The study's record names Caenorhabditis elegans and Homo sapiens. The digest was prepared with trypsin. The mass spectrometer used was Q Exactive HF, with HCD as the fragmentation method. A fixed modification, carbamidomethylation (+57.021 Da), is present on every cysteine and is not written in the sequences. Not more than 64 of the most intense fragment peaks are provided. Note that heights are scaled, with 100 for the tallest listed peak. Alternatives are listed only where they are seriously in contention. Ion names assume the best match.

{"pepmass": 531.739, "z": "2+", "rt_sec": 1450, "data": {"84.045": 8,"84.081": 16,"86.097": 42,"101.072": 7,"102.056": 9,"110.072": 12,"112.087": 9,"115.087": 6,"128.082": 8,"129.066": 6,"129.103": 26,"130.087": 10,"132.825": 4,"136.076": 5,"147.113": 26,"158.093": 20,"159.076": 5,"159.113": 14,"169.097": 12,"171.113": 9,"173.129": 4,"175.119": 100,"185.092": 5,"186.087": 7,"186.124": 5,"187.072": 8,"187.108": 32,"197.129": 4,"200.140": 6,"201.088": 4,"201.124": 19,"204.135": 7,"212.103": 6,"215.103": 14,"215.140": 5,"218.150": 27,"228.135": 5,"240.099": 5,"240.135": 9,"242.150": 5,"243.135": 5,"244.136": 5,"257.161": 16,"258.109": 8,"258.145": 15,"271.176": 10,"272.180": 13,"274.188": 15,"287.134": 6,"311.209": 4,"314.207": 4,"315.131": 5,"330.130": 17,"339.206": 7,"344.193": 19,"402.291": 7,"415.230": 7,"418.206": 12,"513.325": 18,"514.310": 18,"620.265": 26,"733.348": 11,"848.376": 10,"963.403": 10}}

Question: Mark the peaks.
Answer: 175.12 y1; 418.21 y3; 620.27 y5; 733.35 y6; 848.38 y7; 963.40 y8; 215.10 b2; 330.13 b3; 158.09 y1-NH3; 287.13 y2-NH3; 187.11 a2; 84.05 imm E-H2O; 86.10 imm L/I; 102.06 imm E; 112.09 imm R-NH3

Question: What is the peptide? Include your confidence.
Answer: VDDISDNER (prob. 99%)

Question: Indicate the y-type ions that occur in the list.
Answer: y1, y3, y5, y6, y7 and y8.

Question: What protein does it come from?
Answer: Structural maintenance of chromosomes protein 3 (smc-3, B2FDA8, Caenorhabditis elegans), residues 851 to 859.

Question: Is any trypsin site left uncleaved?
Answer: Zero missed sites.

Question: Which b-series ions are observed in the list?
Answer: b2 and b3.